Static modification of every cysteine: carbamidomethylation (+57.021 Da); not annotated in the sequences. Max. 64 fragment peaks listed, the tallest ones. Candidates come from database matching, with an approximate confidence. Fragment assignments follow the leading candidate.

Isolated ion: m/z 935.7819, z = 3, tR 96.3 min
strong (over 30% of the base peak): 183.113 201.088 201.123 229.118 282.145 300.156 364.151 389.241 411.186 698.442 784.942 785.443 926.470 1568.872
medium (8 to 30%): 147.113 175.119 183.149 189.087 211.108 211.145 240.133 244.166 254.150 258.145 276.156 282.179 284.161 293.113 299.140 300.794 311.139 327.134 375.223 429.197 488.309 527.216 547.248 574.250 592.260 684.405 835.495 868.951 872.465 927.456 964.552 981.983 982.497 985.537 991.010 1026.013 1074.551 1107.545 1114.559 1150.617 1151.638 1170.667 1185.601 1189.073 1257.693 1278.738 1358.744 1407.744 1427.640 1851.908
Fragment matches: {"y1": 147.11, "int. PL-CO": 183.15, "int. AE": 201.09, "a2": 201.12, "b2-H2O": 211.11, "int. PL": 211.15, "b2": 229.12, "y2-H2O": 258.15, "y2": 276.16, "b3-H2O": 282.15, "int. EY": 293.11, "int. YY-CO": 299.14, "b3": 300.16, "int. YY": 327.13, "int. AEY": 364.15, "y3": 389.24, "b4-H2O": 411.19, "b4": 429.20, "y4": 488.31, "int. AEYY": 527.22, "b5-H2O": 574.25, "b5": 592.26, "y6": 698.44, "y7": 835.50, "y15²⁺": 868.95, "y16²⁺": 926.47, "y8": 964.55, "y17-NH3²⁺": 981.98, "y18²⁺": 1026.01, "y19²⁺": 1107.55, "y9": 1150.62, "y20²⁺": 1189.07, "y10": 1278.74, "y11": 1407.74, "y16": 1851.91}
Likeliest peptide: EVAEYYAQN[+0.9840]GNSAEKWEHPLVIEK, high, 98%
Mods: deamidation on N9 | Chemical formula: C126H185N31O42 | Share of listed intensity explained: 61% | Bonds covered: 17 of 23 | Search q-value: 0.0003 | Protein match: Acyl-CoA dehydrogenase family member 11 (Acad11, B3DMA2) | Position in protein: 399-422 | Species: Rattus norvegicus | Residues whose order the peaks leave open: E1-V2, A7-Q8, G10-A13, P19-L20

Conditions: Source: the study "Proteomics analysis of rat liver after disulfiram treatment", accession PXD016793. The sample was taken from Rattus norvegicus. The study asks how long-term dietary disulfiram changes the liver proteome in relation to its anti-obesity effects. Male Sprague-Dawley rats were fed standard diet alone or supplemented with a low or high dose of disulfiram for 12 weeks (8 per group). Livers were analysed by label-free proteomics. Digestion enzyme: trypsin. The mass spectrometer used was Q Exactive, with HCD as the fragmentation method.